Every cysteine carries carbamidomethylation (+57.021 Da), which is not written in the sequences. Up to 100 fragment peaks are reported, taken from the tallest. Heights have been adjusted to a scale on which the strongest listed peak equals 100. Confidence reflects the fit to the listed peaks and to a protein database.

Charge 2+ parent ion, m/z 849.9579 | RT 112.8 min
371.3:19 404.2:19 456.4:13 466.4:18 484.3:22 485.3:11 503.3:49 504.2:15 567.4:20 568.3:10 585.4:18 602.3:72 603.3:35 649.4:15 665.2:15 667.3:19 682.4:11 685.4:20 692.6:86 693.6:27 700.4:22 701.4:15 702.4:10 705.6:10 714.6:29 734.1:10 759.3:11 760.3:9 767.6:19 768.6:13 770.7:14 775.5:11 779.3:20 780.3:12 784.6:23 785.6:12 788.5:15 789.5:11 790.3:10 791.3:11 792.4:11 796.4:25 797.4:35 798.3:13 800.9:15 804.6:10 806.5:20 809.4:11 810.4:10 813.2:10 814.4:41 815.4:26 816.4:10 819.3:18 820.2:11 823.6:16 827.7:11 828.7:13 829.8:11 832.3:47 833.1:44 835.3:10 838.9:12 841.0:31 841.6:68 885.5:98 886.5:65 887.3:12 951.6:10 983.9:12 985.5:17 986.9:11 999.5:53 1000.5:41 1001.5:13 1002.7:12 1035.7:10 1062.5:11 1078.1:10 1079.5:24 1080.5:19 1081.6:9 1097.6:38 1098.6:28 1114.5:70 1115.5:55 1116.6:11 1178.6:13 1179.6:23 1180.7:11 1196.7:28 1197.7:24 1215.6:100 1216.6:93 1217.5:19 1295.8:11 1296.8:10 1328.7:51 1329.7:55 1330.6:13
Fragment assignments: 404.2 y3 | 503.3 y4 | 602.3 y5 | 788.5 y7 | 885.5 y8 | 999.5 y9 | 1114.5 y10 | 1215.6 y11 | 1328.7 y12 | 714.6 y13++ | 371.3 b4 | 484.3 b5 | 585.4 b6 | 700.4 b7 | 814.4 b8 | 1097.6 b11 | 1196.7 b12 | 1295.8 b13 | 466.4 b5-H2O | 567.4 b6-H2O | 682.4 b7-H2O | 796.4 b8-H2O | 1178.6 b12-H2O | 1179.6 b12-NH3 | 456.4 a5 | 841.0 parent-H2O++ | 504.2 y4 isotope | 603.3 y5 isotope | 815.4 b8 isotope | 886.5 y8 isotope | 1000.5 y9 isotope | 1098.6 b11 isotope | 1115.5 y10 isotope | 1180.7 b12-NH3 isotope | 1197.7 b12 isotope | 1216.6 y11 isotope | 1296.8 b13 isotope
Top hit: GTLVLTDNPSVVVTHF
Estimated confidence: 99%
Modifications: none
Mass error: +1.4 ppm
Backbone bonds with an ion: 10 of 15
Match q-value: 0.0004
Source protein: FRAS1-related extracellular matrix protein 2 (FREM2, Q5SZK8)
Protein positions: 759-774
Organism: Homo sapiens
Observed mass: 1697.901 Da

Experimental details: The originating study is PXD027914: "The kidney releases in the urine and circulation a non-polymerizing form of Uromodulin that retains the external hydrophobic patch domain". Derived from Homo sapiens. The proteins had been digested by chymotrypsin. Fragmentation by CID. Fragments were measured at unit resolution, so match them within 0.5 m/z.